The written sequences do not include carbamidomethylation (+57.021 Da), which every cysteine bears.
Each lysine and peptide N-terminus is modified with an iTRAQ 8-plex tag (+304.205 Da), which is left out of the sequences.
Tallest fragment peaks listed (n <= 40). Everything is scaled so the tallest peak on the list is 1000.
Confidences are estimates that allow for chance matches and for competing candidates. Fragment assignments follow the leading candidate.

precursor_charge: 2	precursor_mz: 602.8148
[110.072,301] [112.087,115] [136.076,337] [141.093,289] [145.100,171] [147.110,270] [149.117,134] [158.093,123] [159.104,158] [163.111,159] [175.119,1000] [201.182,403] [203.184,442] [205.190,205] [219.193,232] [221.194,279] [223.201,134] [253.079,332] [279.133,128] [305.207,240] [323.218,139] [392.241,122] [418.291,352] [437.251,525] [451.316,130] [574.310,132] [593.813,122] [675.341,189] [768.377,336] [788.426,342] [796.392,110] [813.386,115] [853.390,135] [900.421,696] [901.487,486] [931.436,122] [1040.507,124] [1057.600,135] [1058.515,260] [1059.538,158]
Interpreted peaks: y1 = 175.119; y3 = 437.251; y6 = 813.386; b1 = 392.241; b4 = 768.377; b5 = 931.436; y1-NH3 = 158.093; precursor-H2O++ = 593.813; imm(R-NH3) = 112.087; imm(Y) = 136.076
Top candidate: SFNDYVR
Confidence in the match: 90%
Modified residues: only the fixed ones | Formula: C47[13C]7H81N14[15N]O16 | Monoisotopic mass: 1203.6191 Da | Precursor error: -3.4 ppm | Explained intensity: 29% | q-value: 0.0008 | Specificity: one end was not made by the enzyme | Order not shown by the fragments: F2-D4

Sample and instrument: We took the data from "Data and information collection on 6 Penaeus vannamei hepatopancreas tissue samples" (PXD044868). The sample analysed here came from Penaeus vannamei. Sample details: material: hepatopancreas; treatment: white spot syndrome virus infection; time: 12 h post infection. The protease here was trypsin. MS used: Q Exactive HF.